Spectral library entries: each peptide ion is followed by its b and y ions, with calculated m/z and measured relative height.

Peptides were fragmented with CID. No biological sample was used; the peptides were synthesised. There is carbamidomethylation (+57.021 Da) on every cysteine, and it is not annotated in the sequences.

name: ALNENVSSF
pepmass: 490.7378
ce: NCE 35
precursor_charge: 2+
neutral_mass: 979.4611
mass,Int.,annotation
166.086,72.02,y1
185.128,2.00,b2
253.118,20.00,y2
299.171,3.00,b3
340.150,62.99,y3
428.214,13.00,b4
439.219,18.01,y4
542.257,23.00,b5
553.262,11.00,y5
641.325,91.99,b6
682.304,3.00,y6
728.357,18.01,b7
796.347,17.00,y7
815.389,100.00,b8

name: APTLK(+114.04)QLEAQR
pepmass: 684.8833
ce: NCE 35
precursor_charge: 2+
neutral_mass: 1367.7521
mass,Int.,annotation
270.145,8.00,b3
303.178,17.00,y2
372.704,1.00,y6²⁺
374.215,70.02,y3
383.229,12.00,b4
493.773,32.01,y7²⁺
503.257,81.01,y4
533.798,2.00,b9²⁺
550.315,31.01,y8²⁺
597.828,6.00,b10²⁺
600.838,60.01,y9²⁺
616.341,60.01,y5
625.367,56.01,b5
649.365,64.99,y10²⁺
744.400,100.00,y6
753.425,25.00,b6
866.509,45.00,b7
986.538,72.02,y7
995.552,48.00,b8
1066.589,18.99,b9
1099.622,26.00,y8
1194.648,26.00,b10
1200.670,23.00,y9

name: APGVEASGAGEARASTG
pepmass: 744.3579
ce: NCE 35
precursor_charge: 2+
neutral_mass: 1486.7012
mass,Int.,annotation
226.119,5.00,b3
264.119,1.00,y3
325.187,13.00,b4
410.201,1.00,y9²⁺
454.230,20.00,b5
517.747,1.00,y12²⁺
525.267,15.00,b6
562.294,2.00,y6
577.283,4.00,b13²⁺
582.268,11.00,y13²⁺
612.802,18.99,b14²⁺
631.802,4.00,y14²⁺
656.318,2.00,b15²⁺
660.313,3.00,y15²⁺
669.320,3.00,b8
691.337,24.00,y7
708.839,68.02,y16²⁺
819.396,1.00,y9
876.417,2.00,y10
963.449,100.00,y11
1034.486,83.01,y12
1163.529,71.00,y13
1224.597,7.00,b14
1262.597,5.00,y14
1319.619,16.00,y15

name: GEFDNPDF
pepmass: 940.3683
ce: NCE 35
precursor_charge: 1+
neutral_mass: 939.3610
mass,Int.,annotation
281.113,3.00,y2
334.140,2.00,b3
378.166,74.02,y3
449.167,5.00,b4
492.209,24.00,y4
563.210,100.00,b5
607.236,7.00,y5
660.262,14.00,b6
754.304,49.00,y6
775.289,62.01,b7
883.347,13.00,y7

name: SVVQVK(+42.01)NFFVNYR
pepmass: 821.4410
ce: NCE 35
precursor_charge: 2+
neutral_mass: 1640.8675
mass,Int.,annotation
286.176,10.00,b3
338.182,27.00,y2
399.229,5.00,b7²⁺
414.235,8.00,b4
423.219,2.00,y6²⁺
452.225,100.00,y3
513.303,20.00,b5
546.298,2.00,b9²⁺
551.294,54.98,y4
565.293,4.00,y8²⁺
595.832,7.00,b10²⁺
614.827,5.00,y9²⁺
678.857,54.00,y10²⁺
683.409,28.00,b6
698.362,52.00,y5
728.391,93.02,y11²⁺
734.385,6.00,b12²⁺
777.925,25.00,y12²⁺
797.452,26.00,b7
845.430,37.01,y6
944.520,29.00,b8
959.473,93.99,y7
1091.588,29.00,b9
1129.579,71.00,y8
1190.657,47.00,b10
1228.647,52.00,y9
1304.700,27.00,b11
1356.706,16.00,y10
1455.774,5.00,y11
1467.763,18.01,b12

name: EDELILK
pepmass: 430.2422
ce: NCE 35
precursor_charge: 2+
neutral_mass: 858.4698
mass,Int.,annotation
147.113,10.00,y1
243.686,4.00,y4²⁺
260.197,100.00,y2
373.281,52.98,y3
374.119,9.00,b3
486.365,11.00,y4
487.203,3.00,b4
615.408,5.00,y5
713.372,2.00,b6
730.435,1.00,y6

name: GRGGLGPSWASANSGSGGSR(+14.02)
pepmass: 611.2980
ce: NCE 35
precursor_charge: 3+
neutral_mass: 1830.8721
mass,Int.,annotation
189.135,4.00,y1
214.130,2.00,b2
239.124,1.00,y5²⁺
267.635,2.00,y6²⁺
271.151,2.00,b3
276.167,5.00,y2
298.169,7.00,b7²⁺
311.151,2.00,y7²⁺
328.173,6.00,b4
333.188,8.00,y3
341.685,4.00,b8²⁺
368.173,11.00,y8²⁺
390.210,35.01,y4
403.691,9.00,y9²⁺
434.725,71.00,b9²⁺
441.257,34.01,b5
447.207,33.01,y10²⁺
470.243,79.98,b10²⁺
477.242,45.00,y5
482.726,25.00,y11²⁺
498.278,24.00,b6
513.759,38.99,b11²⁺
534.263,93.02,y6
549.278,73.00,b12²⁺
575.765,30.00,y12²⁺
595.331,32.01,b7
606.299,1.00,b13²⁺
619.281,2.00,y13²⁺
621.295,66.02,y7
649.815,79.00,b14²⁺
667.808,18.99,y14²⁺
678.326,26.00,b15²⁺
682.363,22.00,b8
696.319,28.00,y15²⁺
721.842,37.01,b16²⁺
735.338,100.00,y8
750.353,11.00,b17²⁺
752.861,7.00,y16²⁺
778.864,8.00,b18²⁺
781.371,3.00,y17²⁺
806.375,32.01,y9
809.882,7.00,y18²⁺
822.380,18.01,b19²⁺
868.442,29.00,b9
887.933,1.00,y19²⁺
893.407,64.01,y10
939.480,30.00,b10
964.444,52.00,y11
1026.512,6.00,b11
1097.549,9.00,b12

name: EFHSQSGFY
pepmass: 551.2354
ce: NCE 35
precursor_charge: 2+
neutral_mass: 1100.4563
mass,Int.,annotation
182.081,58.84,y1
277.118,13.72,b2
329.150,17.65,y2
386.171,5.88,y3
414.177,3.92,b3
460.698,50.98,b8²⁺
473.203,9.80,y4
486.714,1.96,y8²⁺
501.209,3.92,b4
629.268,11.77,b5
688.294,5.88,y6
716.300,9.80,b6
773.321,13.72,b7
825.353,11.77,y7
920.390,100.00,b8

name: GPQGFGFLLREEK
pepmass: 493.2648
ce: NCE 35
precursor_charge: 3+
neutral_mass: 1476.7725
mass,Int.,annotation
155.081,4.12,b2
276.155,8.25,y2
283.140,4.12,b3
340.162,3.09,b4
394.237,3.09,y6²⁺
467.771,3.09,y7²⁺
487.230,3.09,b5
496.282,1.03,y8²⁺
561.299,2.06,y4
569.816,12.37,y9²⁺
598.327,100.00,y10²⁺
601.819,9.28,b11²⁺
662.356,86.62,y11²⁺
666.341,2.06,b12²⁺
674.383,3.09,y5
787.467,2.06,y6

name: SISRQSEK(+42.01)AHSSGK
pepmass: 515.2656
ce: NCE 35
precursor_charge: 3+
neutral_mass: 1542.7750
mass,Int.,annotation
201.123,3.00,b2
258.132,3.00,y5²⁺
291.166,3.00,y3
293.651,2.00,y6²⁺
378.198,15.00,y4
444.257,2.00,b4
479.751,4.00,b8²⁺
486.741,5.00,y9²⁺
572.315,2.00,b5
583.799,7.00,b10²⁺
586.294,11.00,y6
627.315,4.00,b11²⁺
628.821,3.00,y11²⁺
659.347,2.00,b6
670.831,2.00,b12²⁺
672.337,100.00,y12²⁺
699.342,12.00,b13²⁺
728.879,2.00,y13²⁺
756.400,5.00,y7
788.390,5.00,b7
958.495,2.00,b8
1029.532,4.00,b9

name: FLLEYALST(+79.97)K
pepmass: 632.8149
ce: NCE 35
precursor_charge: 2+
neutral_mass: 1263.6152
mass,Int.,annotation
261.160,37.01,b2
328.127,2.00,y2
374.244,18.01,b3
415.159,20.00,y3
446.197,3.00,y7²⁺
502.739,25.00,y8²⁺
503.286,23.00,b4
528.243,27.00,y4
599.280,30.00,y5
666.350,10.00,b5
737.387,12.00,b6
762.343,42.99,y6
850.471,13.00,b7
891.386,32.01,y7
937.503,3.00,b8
1004.470,100.00,y8
1117.554,3.00,y9
1118.517,3.00,b9